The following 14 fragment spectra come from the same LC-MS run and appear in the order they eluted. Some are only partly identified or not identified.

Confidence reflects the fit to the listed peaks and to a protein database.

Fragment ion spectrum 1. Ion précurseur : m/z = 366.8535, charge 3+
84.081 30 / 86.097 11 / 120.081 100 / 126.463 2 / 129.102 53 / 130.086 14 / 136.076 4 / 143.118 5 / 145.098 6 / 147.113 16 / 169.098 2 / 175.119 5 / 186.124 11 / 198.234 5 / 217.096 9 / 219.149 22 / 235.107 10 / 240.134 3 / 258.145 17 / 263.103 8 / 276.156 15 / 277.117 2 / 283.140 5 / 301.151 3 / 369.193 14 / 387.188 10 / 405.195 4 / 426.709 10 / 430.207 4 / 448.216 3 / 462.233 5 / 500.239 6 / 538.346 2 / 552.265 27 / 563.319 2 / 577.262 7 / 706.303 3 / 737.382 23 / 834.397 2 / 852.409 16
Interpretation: VFDGKFEEK, high
Mods: none | Chemical formula: C51H75N11O16
Fragment matches: 84.081: imm(K-NH3); 120.081: imm(F); 129.102: y1-H2O; 130.086: y1-NH3; 147.113: y1; 186.124: internal-GK; 219.149: a2; 235.107: internal-FD-CO; 258.145: y2-H2O; 263.103: internal-FD; 276.156: y2; 277.117: internal-FE; 301.151: internal-DGK; 369.193: y6²⁺; 387.188: y3-H2O; 405.195: y3; 426.709: y7²⁺; 448.216: internal-FDGK; 462.233: internal-GKFE; 500.239: y8²⁺; 552.265: y4; 737.382: y6; 834.397: y7-H2O; 852.409: y7

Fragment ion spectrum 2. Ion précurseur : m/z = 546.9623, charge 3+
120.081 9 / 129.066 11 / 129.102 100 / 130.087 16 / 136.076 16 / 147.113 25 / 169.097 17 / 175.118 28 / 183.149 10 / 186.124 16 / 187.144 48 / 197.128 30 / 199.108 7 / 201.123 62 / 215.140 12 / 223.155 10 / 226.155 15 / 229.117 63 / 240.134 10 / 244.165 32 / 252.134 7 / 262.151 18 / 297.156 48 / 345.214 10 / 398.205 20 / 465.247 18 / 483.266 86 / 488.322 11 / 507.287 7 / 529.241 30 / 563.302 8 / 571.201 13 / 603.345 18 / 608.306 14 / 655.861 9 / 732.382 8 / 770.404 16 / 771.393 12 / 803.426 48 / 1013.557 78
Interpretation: VETPAQPLSNTEKPK, fairly high
Mods: none | Chemical formula: C71H119N19O25
Fragment matches: 129.102: y1-H2O; 130.087: y1-NH3; 147.113: y1; 201.123: a2; 226.155: y2-H2O; 229.117: b2; 244.165: y2; 297.156: internal-PAQ; 398.205: internal-TPAQ; 507.287: y9²⁺; 608.306: b6-H2O; 770.404: y14²⁺; 803.426: y7; 1013.557: y9

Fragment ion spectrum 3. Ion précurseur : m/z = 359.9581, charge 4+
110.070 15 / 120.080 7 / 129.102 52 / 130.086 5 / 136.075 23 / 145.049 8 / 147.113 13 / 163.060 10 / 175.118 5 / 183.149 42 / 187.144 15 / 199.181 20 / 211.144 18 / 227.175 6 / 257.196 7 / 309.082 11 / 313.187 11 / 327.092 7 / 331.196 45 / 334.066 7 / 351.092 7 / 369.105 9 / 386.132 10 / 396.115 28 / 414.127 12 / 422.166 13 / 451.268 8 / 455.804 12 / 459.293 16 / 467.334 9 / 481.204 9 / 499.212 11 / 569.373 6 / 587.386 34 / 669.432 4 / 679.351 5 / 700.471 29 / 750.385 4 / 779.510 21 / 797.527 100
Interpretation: ND[-18.0106]DSILPLKKPSK, low; NDD[-18.0106]SILPLKKPSK, low
Fragment matches (first sequence): 129.102: y1-H2O; 130.086: y1-NH3; 147.113: y1; 183.149: internal-LP-CO; 199.181: internal-IL-CO; 211.144: internal-LP; 227.175: internal-IL; 257.196: internal-KK; 309.082: b3-H2O; 313.187: y3-H2O; 327.092: b3; 331.196: y3; 386.132: a4; 396.115: b4-H2O; 414.127: b4; 455.804: y8²⁺; 459.293: y4; 467.334: internal-PLKK; 569.373: y5-H2O; 587.386: y5; 700.471: y6; 779.510: y7-H2O; 797.527: y7

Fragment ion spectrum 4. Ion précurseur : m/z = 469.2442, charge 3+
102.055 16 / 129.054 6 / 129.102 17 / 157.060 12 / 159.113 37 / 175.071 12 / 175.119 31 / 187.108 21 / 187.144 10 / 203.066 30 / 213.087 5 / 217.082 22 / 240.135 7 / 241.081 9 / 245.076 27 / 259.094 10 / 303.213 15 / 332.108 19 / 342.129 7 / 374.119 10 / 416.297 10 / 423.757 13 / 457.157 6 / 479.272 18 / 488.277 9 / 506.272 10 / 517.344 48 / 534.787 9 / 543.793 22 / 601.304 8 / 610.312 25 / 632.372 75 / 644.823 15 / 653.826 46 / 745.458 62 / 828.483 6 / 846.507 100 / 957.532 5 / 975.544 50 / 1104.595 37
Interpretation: no reliable match

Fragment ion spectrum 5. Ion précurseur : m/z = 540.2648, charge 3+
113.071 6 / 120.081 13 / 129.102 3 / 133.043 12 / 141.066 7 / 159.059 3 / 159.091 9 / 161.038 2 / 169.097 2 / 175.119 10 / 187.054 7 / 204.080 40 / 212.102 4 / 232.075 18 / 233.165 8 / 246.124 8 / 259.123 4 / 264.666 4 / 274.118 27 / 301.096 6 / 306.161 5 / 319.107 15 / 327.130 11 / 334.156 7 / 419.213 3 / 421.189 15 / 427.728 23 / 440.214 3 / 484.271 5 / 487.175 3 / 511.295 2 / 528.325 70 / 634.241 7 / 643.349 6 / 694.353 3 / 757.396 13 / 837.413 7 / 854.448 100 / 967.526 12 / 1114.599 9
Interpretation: C[+57.0215]ASWFLPNDPQKR, high
Mods: carbamidomethylation on C1 | Chemical formula: C72H107N21O20S
Fragment matches: 120.081: imm(F); 133.043: a1; 159.091: imm(W); 175.119: y1; 204.080: a2; 212.102: internal-PN; 232.075: b2; 246.124: internal-SW-CO; 264.666: y4²⁺; 274.118: internal-SW; 301.096: b3-H2O; 306.161: internal-WF-CO; 319.107: b3; 327.130: internal-PND; 334.156: internal-WF; 419.213: y7-NH3²⁺; 421.189: internal-SWF; 427.728: y7²⁺; 440.214: internal-LPND; 484.271: y8²⁺; 487.175: b4-H2O; 511.295: y4-NH3; 528.325: y4; 634.241: b5-H2O; 643.349: y5; 694.353: y11²⁺; 757.396: y6; 837.413: y7-NH3; 854.448: y7; 967.526: y8; 1114.599: y9

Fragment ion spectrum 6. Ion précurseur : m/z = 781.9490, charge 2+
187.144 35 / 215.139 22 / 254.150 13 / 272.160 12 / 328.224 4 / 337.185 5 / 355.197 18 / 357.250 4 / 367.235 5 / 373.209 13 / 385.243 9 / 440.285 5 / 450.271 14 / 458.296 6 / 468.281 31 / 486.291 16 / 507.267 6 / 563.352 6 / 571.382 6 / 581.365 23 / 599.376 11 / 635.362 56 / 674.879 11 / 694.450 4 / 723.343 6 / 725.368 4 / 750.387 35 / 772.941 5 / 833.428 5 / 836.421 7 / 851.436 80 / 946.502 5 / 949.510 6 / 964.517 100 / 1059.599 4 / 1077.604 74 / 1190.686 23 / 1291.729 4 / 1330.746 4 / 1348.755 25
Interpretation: TLGTLIITN[+0.9840]GQFRK, high
Mods: deamidation on N9 | Chemical formula: C70H119N19O21
Fragment matches: 187.144: a2; 215.139: b2; 254.150: b3-H2O; 272.160: b3; 328.224: internal-TLI; 355.197: b4-H2O; 373.209: b4; 385.243: internal-LGTL; 458.296: a5; 468.281: b5-H2O; 486.291: b5; 571.382: a6; 581.365: b6-H2O; 599.376: b6; 635.362: y5; 674.879: y12²⁺; 694.450: b7-H2O; 750.387: y6; 772.941: prec-H2O²⁺; 833.428: y7-H2O; 851.436: y7; 946.502: y8-H2O; 964.517: y8; 1059.599: y9-H2O; 1077.604: y9; 1190.686: y10; 1291.729: y11; 1330.746: y12-H2O; 1348.755: y12

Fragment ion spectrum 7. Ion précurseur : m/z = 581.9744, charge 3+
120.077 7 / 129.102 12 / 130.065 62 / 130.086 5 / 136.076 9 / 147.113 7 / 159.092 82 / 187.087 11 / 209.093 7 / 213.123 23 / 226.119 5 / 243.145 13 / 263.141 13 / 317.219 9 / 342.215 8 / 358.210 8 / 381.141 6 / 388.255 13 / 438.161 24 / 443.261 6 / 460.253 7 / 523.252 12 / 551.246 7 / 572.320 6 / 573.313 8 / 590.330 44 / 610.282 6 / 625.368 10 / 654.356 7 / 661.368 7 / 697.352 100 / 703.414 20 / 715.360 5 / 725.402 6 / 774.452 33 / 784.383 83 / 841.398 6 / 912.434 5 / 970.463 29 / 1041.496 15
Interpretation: NKVTFIAWSPD[-18.0106]DAGIK, low; NKVTFIAWSPDD[-18.0106]AGIK, low
Fragment matches (first sequence): 129.102: y1-H2O; 130.086: y1-NH3; 147.113: y1; 159.092: imm(W); 226.119: b2-NH3; 243.145: b2; 317.219: y3; 342.215: b3; 381.141: internal-PD[-18.0106]DA; 388.255: y4; 438.161: internal-PD[-18.0106]DAG; 443.261: b4; 551.246: internal-PD[-18.0106]DAGI; 572.320: b5-H2O; 590.330: b5; 697.352: y7; 703.414: b6; 774.452: b7; 784.383: y8; 970.463: y9; 1041.496: y10

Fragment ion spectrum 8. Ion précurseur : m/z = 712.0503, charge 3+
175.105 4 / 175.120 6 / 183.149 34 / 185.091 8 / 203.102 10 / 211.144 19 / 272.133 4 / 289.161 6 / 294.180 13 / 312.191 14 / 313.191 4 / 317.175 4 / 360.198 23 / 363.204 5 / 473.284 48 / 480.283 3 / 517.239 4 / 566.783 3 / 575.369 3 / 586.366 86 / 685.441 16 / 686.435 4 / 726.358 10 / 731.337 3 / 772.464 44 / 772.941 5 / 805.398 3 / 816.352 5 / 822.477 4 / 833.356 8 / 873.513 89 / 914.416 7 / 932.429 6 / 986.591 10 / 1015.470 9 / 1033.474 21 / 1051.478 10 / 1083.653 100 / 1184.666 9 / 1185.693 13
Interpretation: TTTGSTNTSVTPITSVLIANR, high
Mods: none | Chemical formula: C89H156N26O34
Fragment matches: 175.105: a2; 175.120: y1; 183.149: internal-PI-CO; 185.091: b2-H2O; 203.102: b2; 211.144: internal-PI; 272.133: y2-NH3; 289.161: y2; 294.180: internal-TPI-H2O; 312.191: internal-TPI; 360.198: y3; 473.284: y4; 586.366: y5; 685.441: y6; 772.464: y7; 833.356: b9-H2O; 873.513: y8; 932.429: b10-H2O; 986.591: y9; 1033.474: b11-H2O; 1051.478: b11; 1083.653: y10

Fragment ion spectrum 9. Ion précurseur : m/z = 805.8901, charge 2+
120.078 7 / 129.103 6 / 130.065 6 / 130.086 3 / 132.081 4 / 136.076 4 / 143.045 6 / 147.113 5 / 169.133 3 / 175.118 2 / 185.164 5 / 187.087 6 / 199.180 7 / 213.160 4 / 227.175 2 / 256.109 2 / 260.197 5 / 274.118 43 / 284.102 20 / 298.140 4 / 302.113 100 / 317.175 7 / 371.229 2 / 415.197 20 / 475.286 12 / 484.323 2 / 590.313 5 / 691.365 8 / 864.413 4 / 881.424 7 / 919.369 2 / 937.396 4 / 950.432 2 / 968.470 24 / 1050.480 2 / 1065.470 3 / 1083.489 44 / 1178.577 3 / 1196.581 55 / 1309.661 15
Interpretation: DWILDSW[+3.9949]TDSQLK, fairly high
Mods: oxidation to kynurenine on W7 | Chemical formula: C72H107N17O25
Fragment matches: 129.103: y1-H2O; 130.086: y1-NH3; 147.113: y1; 199.180: internal-IL-CO; 227.175: internal-IL; 260.197: y2; 274.118: a2; 284.102: b2-H2O; 302.113: b2; 371.229: y3-NH3; 415.197: b3; 475.286: y4; 590.313: y5; 691.365: y6; 864.413: y7-NH3; 881.424: y7; 968.470: y8; 1065.470: y9-H2O; 1083.489: y9; 1178.577: y10-H2O; 1196.581: y10; 1309.661: y11

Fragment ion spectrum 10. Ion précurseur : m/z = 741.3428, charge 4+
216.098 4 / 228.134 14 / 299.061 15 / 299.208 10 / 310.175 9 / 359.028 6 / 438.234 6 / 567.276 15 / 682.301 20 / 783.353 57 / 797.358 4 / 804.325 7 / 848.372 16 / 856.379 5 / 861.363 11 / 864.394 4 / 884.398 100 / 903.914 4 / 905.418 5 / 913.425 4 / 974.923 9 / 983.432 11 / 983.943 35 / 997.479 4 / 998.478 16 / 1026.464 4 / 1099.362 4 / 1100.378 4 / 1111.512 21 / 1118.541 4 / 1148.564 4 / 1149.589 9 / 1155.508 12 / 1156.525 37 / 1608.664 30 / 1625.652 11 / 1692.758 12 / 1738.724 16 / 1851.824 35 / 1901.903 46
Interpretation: TGNTTNDEDLPISAGTILNITTDEQYK with a calcium ion in place of two protons (+37.947 Da); the site is not settled, low
Fragment matches: 216.098: internal-NT; 228.134: internal-LN; 310.175: y2; 438.234: y3; 567.276: y4; 682.301: y5; 783.353: y6; 884.398: y7; 997.479: y8; 1111.512: y9; 1625.652: b16; 1738.724: b17; 1851.824: b18

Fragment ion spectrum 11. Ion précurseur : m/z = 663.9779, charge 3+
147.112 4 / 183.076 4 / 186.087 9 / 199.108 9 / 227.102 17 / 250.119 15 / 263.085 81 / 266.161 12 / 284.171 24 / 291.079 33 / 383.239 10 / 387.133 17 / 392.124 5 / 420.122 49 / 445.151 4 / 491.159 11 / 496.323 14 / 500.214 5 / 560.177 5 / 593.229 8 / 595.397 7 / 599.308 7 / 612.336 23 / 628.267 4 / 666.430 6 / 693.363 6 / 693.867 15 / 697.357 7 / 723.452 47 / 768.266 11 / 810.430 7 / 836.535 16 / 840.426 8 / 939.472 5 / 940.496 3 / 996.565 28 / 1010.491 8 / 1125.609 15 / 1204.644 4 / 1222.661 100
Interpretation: C[+39.9949]FEANYPEC[+57.0215]LGAVLVHK, medium
Fragment matches: 147.112: y1; 186.087: internal-AN; 199.108: internal-PE-CO; 227.102: internal-PE; 263.085: a2; 266.161: y2-H2O; 284.171: y2; 291.079: b2; 383.239: y3; 387.133: internal-PEC[+57.0215]; 392.124: a3; 420.122: b3; 491.159: b4; 496.323: y4; 500.214: internal-PEC[+57.0215]L; 595.397: y5; 666.430: y6; 693.363: y12²⁺; 723.452: y7; 768.266: b6; 836.535: y8; 996.565: y9; 1125.609: y10; 1204.644: y11-H2O; 1222.661: y11

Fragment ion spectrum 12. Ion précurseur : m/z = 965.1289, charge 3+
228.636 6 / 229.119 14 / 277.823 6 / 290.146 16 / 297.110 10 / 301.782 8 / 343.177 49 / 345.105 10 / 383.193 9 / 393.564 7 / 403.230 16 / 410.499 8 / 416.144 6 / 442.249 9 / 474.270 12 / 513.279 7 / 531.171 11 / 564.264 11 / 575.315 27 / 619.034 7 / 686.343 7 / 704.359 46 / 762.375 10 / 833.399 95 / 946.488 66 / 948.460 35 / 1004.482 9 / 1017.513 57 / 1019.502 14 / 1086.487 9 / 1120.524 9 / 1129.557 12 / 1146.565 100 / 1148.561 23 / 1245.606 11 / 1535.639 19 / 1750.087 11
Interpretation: LISAM[+15.9949]ETLEDANDDLVEALEETALDR isolated at M+1, fairly high
Mods: oxidation on M5 | Chemical formula: C120H198N30O50S
Fragment matches: 228.636: y4-H2O²⁺; 229.119: internal-DL; 290.146: y2; 345.105: internal-NDD; 403.230: y3; 416.144: internal-DAND; 474.270: y4; 575.315: y5; 686.343: y6-H2O; 704.359: y6; 762.375: b7; 833.399: y7; 946.488: y8; 1004.482: b9; 1017.513: y9; 1146.565: y10

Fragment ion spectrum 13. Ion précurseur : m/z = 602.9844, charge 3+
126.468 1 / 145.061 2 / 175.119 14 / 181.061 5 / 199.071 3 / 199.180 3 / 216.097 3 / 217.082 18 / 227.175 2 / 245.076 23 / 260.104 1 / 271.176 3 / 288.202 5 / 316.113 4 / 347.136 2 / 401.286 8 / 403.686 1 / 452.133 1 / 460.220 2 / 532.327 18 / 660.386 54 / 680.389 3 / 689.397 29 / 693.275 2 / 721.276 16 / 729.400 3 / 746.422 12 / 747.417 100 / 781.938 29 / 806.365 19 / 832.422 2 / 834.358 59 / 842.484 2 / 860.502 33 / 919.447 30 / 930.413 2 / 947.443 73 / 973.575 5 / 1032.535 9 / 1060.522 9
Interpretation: unassigned

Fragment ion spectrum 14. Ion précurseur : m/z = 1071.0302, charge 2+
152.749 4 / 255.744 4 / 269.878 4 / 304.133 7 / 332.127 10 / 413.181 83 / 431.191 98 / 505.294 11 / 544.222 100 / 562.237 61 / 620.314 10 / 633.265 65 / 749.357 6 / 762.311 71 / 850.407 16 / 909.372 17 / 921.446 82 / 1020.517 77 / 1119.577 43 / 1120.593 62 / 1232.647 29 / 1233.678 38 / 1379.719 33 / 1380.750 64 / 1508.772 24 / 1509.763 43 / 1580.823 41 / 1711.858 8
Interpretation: [-18.0106]-EFATMAEFIVVATEDTEKK, medium
Fragment matches: 304.133: internal-ATM; 332.127: internal-MAE; 413.181: b4-H2O; 431.191: b4; 505.294: y4; 544.222: b5-H2O; 562.237: b5; 620.314: y5; 633.265: b6; 749.357: y6; 762.311: b7; 850.407: y7; 909.372: b8; 921.446: y8; 1020.517: y9; 1119.577: y10; 1232.647: y11; 1379.719: y12; 1508.772: y13; 1509.763: y13 M+1

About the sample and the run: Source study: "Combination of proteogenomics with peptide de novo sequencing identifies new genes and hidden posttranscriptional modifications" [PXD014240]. Organism(s): Sordaria macrospora. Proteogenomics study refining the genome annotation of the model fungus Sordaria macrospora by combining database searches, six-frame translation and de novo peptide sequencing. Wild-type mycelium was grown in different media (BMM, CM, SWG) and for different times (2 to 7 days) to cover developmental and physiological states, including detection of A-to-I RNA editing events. Conditions of this sample: strain: R19027 (wild type); genotype: wild type; genome: PRJNA391581; material: mycelium; time: 7 days; medium: BMM liquid medium; method: trypsin digestion, pH 8. The enzyme used for digestion was trypsin.